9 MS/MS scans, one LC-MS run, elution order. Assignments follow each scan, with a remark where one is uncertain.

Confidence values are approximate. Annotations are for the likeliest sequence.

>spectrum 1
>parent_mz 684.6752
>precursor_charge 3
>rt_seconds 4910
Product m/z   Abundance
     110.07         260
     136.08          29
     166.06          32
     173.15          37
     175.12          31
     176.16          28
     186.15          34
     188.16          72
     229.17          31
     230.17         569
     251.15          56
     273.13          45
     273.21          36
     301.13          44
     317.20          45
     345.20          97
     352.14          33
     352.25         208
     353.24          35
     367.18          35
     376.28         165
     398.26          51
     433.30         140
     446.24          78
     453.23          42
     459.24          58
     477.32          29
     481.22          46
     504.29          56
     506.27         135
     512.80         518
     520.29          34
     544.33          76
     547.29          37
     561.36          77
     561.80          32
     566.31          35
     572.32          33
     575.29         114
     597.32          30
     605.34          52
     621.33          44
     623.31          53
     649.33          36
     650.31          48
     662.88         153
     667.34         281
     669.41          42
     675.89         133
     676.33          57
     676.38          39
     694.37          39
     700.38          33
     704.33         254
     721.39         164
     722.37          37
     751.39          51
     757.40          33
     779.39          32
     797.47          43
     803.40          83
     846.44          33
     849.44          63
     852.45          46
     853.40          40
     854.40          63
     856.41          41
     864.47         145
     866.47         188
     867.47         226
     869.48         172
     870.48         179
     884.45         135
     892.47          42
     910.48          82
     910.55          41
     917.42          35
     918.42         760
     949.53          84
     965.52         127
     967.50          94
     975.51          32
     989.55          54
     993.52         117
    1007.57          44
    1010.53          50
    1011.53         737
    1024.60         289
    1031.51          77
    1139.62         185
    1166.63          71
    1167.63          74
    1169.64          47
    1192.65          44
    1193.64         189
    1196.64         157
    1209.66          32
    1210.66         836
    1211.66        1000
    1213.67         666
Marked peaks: 110.07 = imm. H; 136.08 = imm. Y; 230.17 = intact tag; 317.20 = b1; 376.28 = y1; 433.30 = y2; 446.24 = b2; 544.33 = y3-NH3; 547.29 = a3; 561.36 = y3; 575.29 = b3; 676.33 = a4; 704.33 = b4; 721.39 = y4; 803.40 = b5; 884.45 = y5; 918.42 = b6; 1031.51 = b7
Rank 1: (+229.16)-SEEEVDIHYC(+57.02)QGK(+229.16)
Posterior probability: 99%
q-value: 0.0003 | Order taken from the database: none

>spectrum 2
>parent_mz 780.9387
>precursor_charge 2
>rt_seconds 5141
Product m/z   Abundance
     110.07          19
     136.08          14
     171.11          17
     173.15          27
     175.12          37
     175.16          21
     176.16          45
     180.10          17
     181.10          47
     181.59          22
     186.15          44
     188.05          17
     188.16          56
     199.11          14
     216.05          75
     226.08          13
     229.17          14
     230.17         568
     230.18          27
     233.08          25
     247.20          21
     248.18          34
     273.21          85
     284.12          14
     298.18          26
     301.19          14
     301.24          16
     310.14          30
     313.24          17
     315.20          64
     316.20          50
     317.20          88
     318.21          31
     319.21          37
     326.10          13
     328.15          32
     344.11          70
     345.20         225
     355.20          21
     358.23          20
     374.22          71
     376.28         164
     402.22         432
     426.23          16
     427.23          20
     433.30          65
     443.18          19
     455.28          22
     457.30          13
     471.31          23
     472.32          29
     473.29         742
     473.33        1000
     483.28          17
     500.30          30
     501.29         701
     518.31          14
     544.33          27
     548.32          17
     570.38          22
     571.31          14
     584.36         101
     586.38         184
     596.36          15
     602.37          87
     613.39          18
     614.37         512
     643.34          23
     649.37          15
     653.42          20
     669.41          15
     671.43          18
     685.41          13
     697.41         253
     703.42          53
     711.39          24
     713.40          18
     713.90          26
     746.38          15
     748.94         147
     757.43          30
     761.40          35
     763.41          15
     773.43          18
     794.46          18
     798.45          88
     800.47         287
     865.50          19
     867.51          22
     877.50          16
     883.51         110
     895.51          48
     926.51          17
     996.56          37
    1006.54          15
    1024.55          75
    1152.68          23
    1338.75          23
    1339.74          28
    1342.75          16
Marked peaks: 171.11 = int PT-CO; 181.10 = int PT-H2O; 199.11 = int PT; 230.17 = intact tag; 310.14 = int PTE-H2O; 317.20 = a1; 328.15 = int PTE; 345.20 = b1; 374.22 = a2; 376.28 = y1; 402.22 = b2; 473.29 = a3; 473.33 = y2; 483.28 = b3-H2O; 501.29 = b3; 584.36 = y3-H2O; 586.38 = a4; 596.36 = b4-H2O; 602.37 = y3; 614.37 = b4; 685.41 = y4-H2O; 697.41 = b5-CH4SO; 703.42 = y4; 748.94 = p-CH4SO++; 761.40 = b5; 794.46 = b6-CH4SO; 800.47 = y5; 883.51 = y6-CH4SO; 895.51 = b7-CH4SO; 1024.55 = b8-CH4SO; 1152.68 = y9-CH4SO
Rank 1: (+229.16)-DGVLM(+15.99)PTEPK(+229.16)
Posterior probability: 99%
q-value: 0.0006 | Order taken from the database: none

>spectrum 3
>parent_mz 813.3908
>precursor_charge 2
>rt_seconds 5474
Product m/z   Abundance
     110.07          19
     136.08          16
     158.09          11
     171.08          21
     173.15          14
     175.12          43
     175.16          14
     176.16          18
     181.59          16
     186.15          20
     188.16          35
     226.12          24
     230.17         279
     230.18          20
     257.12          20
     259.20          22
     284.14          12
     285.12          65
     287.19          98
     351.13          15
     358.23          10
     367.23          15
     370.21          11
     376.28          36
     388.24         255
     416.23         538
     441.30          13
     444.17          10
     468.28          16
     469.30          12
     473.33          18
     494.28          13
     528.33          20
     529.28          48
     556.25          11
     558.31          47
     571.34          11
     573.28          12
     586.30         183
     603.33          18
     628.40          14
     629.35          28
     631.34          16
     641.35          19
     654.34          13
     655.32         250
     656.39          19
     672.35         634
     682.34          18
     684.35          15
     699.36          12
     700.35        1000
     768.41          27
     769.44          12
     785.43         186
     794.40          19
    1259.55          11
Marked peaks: 110.07 = imm. H; 136.08 = imm. Y; 158.09 = y1-NH3; 175.12 = y1; 230.17 = intact tag; 367.23 = b1; 468.28 = b2; 556.25 = y4-NH3; 573.28 = y4; 631.34 = b3; 794.40 = b4; 1259.55 = y9
Rank 1: (+229.16)-HTYYVC(+57.02)PWDR
Posterior probability: 90%
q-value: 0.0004 | Species: Sus scrofa | Order taken from the database: V5-C6, P7-D9

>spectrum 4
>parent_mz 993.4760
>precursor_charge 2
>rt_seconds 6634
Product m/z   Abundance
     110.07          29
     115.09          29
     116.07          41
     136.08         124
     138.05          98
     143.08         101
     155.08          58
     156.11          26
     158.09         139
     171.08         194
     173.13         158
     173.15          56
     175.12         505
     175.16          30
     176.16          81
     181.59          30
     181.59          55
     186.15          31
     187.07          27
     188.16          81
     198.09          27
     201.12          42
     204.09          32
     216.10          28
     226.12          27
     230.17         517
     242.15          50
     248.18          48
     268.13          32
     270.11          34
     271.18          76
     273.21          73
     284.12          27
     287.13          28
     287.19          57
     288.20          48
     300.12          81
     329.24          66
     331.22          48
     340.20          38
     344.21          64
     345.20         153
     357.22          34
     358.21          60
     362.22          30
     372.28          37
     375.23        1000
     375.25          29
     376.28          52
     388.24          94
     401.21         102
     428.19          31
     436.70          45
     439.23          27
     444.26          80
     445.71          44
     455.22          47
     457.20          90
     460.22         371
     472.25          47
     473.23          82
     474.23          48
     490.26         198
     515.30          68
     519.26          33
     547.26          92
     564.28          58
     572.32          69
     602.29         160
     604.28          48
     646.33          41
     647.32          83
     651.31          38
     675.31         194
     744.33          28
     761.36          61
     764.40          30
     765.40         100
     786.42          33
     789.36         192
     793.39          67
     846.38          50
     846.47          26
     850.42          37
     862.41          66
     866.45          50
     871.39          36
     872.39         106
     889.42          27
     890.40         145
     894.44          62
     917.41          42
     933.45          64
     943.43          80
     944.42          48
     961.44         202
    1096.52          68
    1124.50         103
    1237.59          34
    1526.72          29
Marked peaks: 136.08 = imm. Y; 158.09 = y1-NH3; 173.13 = int SL-CO; 175.12 = y1; 198.09 = int SQ-H2O; 201.12 = int SL; 216.10 = int SQ; 230.17 = intact tag; 242.15 = int LQ; 271.18 = y2-NH3; 287.13 = int NTA; 288.20 = y2; 345.20 = b1; 357.22 = y3-H2O; 358.21 = y3-NH3; 375.23 = y3; 460.22 = b2; 472.25 = y4-H2O; 473.23 = y4-NH3; 490.26 = y4; 519.26 = a3; 547.26 = b3; 604.28 = y5-NH3; 647.32 = y11-H2O++; 675.31 = b4; 761.36 = a5; 789.36 = b5; 862.41 = a6; 872.39 = b6-H2O; 890.40 = b6; 933.45 = a7; 943.43 = b7-H2O; 944.42 = b7-NH3; 961.44 = b7; 1096.52 = a8; 1124.50 = b8; 1237.59 = b9; 1526.72 = y13
Rank 1: (+229.16)-DDSQNTAYLQMDSLR
Posterior probability: 99%
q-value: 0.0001 | Species: Sus scrofa | Order taken from the database: Q10-M11

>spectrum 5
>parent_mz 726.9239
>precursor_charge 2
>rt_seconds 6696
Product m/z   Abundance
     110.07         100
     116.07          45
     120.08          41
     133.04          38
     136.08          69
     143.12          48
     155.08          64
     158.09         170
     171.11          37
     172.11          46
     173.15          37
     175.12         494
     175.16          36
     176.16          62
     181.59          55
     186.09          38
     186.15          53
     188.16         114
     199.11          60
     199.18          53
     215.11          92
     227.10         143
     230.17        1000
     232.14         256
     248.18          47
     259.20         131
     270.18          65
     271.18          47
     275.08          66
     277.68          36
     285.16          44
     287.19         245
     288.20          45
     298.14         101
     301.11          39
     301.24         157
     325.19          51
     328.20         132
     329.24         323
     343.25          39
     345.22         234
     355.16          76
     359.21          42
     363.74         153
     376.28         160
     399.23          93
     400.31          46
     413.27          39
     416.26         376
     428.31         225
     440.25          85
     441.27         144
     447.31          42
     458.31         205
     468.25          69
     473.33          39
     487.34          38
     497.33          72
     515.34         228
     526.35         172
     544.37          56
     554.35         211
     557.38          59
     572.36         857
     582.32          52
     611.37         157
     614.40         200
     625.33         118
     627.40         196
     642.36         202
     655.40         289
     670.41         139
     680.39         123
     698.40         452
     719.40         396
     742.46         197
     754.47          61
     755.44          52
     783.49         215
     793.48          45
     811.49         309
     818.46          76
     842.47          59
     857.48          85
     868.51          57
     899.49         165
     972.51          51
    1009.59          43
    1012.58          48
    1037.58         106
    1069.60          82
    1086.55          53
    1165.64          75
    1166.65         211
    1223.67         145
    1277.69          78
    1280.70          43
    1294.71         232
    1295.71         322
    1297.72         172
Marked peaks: 158.09 = y1-NH3; 175.12 = y1; 230.17 = intact tag; 259.20 = a1; 271.18 = y2-NH3; 287.19 = b1; 288.20 = y2; 298.14 = int PEA; 325.19 = int PGLG; 328.20 = y3-NH3; 345.22 = y3; 355.16 = int PEAG; 399.23 = y4-NH3; 413.27 = a3; 416.26 = y4; 441.27 = b3; 468.25 = int PEAGL; 526.35 = a4; 554.35 = b4; 611.37 = b5; 625.33 = y6-NH3; 642.36 = y6; 670.41 = a6; 680.39 = b6-H2O; 698.40 = b6; 755.44 = y7; 783.49 = a7; 793.48 = b7-H2O; 811.49 = b7; 842.47 = y8; 899.49 = y9; 1009.59 = a9; 1012.58 = y10; 1037.58 = b9; 1069.60 = y11; 1165.64 = b11; 1166.65 = y12
Rank 1: (+229.16)-GPGLGSLPEAGLR
Posterior probability: 99%
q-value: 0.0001 | Order taken from the database: P8-E9
Probably mixed in: (+229.16)-VVSGM(+15.99)VNC(+57.02)NDDQGVLLGR/3 at m/z 726.70, with 232.14 = y2; 428.31 = b2; 458.31 = y4; 515.34 = b3; 557.38 = y5; 572.36 = b4; 614.40 = y6; 719.40 = b5; 742.46 = y7; 818.46 = b6; 857.48 = y8; 972.51 = y9; 1086.55 = y10

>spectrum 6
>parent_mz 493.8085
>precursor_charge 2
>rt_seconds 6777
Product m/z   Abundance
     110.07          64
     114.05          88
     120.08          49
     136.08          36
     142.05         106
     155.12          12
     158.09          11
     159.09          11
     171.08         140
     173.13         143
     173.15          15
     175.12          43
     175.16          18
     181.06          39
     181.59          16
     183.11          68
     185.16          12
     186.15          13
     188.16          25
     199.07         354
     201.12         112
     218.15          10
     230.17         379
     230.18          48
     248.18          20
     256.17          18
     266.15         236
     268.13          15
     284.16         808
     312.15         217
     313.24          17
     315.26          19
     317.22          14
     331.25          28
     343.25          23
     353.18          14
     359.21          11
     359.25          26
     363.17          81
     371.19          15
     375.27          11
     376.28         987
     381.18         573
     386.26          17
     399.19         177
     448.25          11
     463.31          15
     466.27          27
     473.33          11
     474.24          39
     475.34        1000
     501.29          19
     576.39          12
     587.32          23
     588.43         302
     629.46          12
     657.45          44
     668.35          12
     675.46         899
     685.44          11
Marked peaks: 114.05 = b1; 173.13 = int VT-CO; 183.11 = int VT-H2O; 201.12 = int VT; 230.17 = intact tag; 284.16 = a3; 312.15 = b3; 359.25 = y1-NH3; 376.28 = y1; 576.39 = y3; 657.45 = y4-H2O; 675.46 = y4
Rank 1: (+42.01)-ATPVVTK(+229.16)
Posterior probability: 65%
Alternative assignments: (+42.01)-ATPVTVK(+229.16) - 15%; none of these - 20%
The order of two neighbouring residues is in doubt.

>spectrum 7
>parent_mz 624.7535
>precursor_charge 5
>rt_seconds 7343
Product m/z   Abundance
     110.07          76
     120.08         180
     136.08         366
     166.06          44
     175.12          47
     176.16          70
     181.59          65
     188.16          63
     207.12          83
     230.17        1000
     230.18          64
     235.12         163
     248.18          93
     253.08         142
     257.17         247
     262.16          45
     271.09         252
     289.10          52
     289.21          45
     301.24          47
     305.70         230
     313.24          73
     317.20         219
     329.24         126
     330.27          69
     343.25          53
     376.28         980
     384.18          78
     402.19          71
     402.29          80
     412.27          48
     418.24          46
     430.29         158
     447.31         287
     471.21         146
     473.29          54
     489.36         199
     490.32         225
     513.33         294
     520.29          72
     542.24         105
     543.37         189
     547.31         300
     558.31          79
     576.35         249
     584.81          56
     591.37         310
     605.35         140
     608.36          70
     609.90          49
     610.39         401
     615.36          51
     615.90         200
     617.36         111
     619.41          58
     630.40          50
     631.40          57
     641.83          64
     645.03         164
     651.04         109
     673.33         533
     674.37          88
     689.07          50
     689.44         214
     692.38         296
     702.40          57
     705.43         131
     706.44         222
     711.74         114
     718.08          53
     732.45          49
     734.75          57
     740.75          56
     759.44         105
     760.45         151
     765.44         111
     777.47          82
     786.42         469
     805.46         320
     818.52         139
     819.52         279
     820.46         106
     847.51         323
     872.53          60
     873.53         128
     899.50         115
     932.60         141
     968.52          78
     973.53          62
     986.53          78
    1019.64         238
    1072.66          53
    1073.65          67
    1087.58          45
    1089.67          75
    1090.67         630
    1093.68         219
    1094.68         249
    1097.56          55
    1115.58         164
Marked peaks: 110.07 = imm. H; 120.08 = imm. F; 136.08 = imm. Y; 230.17 = intact tag; 301.24 = a1; 329.24 = b1; 376.28 = y1; 473.29 = y2-NH3; 490.32 = y2; 520.29 = b7++; 547.31 = b10+++; 584.81 = b8++; 591.37 = y3; 605.35 = b3; 617.36 = b12+++; 641.83 = b9++; 651.04 = b13+++; 674.37 = b4-H2O; 692.38 = b4; 702.40 = y4-NH3; 777.47 = a5; 805.46 = b5; 820.46 = b10++
Rank 1: (+229.16)-VFESLPHENK(+229.16)PLTLSSYQTNK(+229.16)
Posterior probability: 99%
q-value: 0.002 | Order taken from the database: F2-E3, P6-H7, P11-L12, L14-Q18
Probably mixed in: (+229.16)-VNDDLISEFPHK(+229.16)/3 at m/z 624.68, with 513.33 = y2; 558.31 = b3; 610.39 = y3; 673.33 = b4; 786.42 = b5; 899.50 = b6; 973.53 = y6; 986.53 = b7; 1115.58 = b8

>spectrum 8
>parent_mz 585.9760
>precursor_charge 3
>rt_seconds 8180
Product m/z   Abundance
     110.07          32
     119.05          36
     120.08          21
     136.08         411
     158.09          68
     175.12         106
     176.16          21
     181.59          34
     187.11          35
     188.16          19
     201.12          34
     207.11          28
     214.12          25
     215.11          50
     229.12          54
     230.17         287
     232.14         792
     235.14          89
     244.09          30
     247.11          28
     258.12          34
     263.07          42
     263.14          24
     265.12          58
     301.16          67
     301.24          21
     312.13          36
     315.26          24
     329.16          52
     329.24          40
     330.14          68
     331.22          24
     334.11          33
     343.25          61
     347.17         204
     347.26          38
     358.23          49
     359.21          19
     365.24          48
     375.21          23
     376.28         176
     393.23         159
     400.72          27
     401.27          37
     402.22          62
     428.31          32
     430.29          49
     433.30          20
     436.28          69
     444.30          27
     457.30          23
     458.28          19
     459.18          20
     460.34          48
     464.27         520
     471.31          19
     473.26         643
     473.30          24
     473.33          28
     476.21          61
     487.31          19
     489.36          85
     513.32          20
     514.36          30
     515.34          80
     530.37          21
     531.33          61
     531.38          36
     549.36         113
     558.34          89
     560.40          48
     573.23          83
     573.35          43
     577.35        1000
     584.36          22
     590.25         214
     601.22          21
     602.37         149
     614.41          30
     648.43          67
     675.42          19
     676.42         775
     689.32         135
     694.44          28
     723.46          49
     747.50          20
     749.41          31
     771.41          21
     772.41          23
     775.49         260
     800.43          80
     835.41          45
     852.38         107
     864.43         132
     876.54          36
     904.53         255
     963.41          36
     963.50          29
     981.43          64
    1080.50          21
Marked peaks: 136.08 = imm. Y; 158.09 = y1-NH3; 175.12 = y1; 201.12 = int VE-CO; 214.12 = int VN; 215.11 = y2-NH3; 229.12 = int VE; 230.17 = intact tag; 232.14 = y2; 235.14 = int YV-CO; 244.09 = int NE; 263.14 = int YV; 329.16 = y3-H2O; 330.14 = y3-NH3; 347.17 = y3; 365.24 = a1; 393.23 = b1; 436.28 = a2; 459.18 = y4-NH3; 464.27 = b2; 476.21 = y4; 549.36 = a3; 573.23 = y5-NH3; 577.35 = b3; 590.25 = y5; 648.43 = a4; 676.42 = b4; 689.32 = y6; 747.50 = a5; 775.49 = b5; 852.38 = y7; 876.54 = a6; 904.53 = b6; 963.41 = y8-H2O; 981.43 = y8; 1080.50 = y9
Rank 1: (+229.16)-YALVVEYVNEDGR
Posterior probability: 99%
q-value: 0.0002 | Order taken from the database: none

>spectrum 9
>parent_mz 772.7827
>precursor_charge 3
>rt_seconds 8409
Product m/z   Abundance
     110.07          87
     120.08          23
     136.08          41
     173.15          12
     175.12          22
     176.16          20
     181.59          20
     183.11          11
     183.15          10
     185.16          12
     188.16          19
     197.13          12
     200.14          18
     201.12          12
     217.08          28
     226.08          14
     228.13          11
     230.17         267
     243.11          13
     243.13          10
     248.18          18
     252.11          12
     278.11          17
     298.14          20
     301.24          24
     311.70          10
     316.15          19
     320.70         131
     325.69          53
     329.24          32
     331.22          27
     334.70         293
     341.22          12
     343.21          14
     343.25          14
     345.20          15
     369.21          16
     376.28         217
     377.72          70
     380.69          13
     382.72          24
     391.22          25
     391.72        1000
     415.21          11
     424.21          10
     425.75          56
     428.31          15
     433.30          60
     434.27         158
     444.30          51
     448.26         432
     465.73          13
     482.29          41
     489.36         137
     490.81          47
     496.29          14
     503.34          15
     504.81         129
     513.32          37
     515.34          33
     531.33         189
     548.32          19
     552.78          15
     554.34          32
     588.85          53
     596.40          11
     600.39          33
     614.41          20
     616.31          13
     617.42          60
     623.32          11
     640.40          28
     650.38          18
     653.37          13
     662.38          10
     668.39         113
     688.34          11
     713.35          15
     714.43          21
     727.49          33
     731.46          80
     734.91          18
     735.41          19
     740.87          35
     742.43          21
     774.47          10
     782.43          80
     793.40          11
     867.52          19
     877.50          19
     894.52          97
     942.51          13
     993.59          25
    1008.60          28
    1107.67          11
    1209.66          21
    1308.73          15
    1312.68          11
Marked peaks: 110.07 = imm. H; 136.08 = imm. Y; 183.11 = int LS-H2O; 200.14 = int NL-CO; 201.12 = int LS; 217.08 = int SE; 228.13 = int NL; 230.17 = intact tag; 243.11 = int NQ; 252.11 = int HN; 278.11 = int YN; 298.14 = int VSE-H2O; 316.15 = int VSE; 325.69 = b4-H2O++; 331.22 = b1; 334.70 = b4++; 341.22 = int NLL; 376.28 = y1; 382.72 = b5-H2O++; 391.72 = b5++; 444.30 = b2; 448.26 = b6++; 489.36 = y2; 496.29 = b7-NH3++; 503.34 = a3; 504.81 = b7++; 513.32 = b3-H2O; 531.33 = b3; 554.34 = b8++; 588.85 = b9-H2O++; 600.39 = y3-NH3; 617.42 = y3; 640.40 = a4; 650.38 = b4-H2O; 653.37 = b10-H2O++; 662.38 = b10++; 668.39 = b4; 714.43 = y4-NH3; 731.46 = y4; 782.43 = b5; 894.52 = y5; 993.59 = y6; 1008.60 = b7; 1107.67 = b8; 1209.66 = y8; 1308.73 = y9
Rank 1: (+229.16)-TLSHNLLVSEVYNQLK(+229.16)
Posterior probability: 99%
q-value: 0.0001 | Species: Sus scrofa | Order taken from the database: S9-E10

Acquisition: Sample source (organism): Sus scrofa domesticus. Cleavage enzyme: trypsin. Spectra from Orbitrap Fusion Lumos, fragmentation method HCD.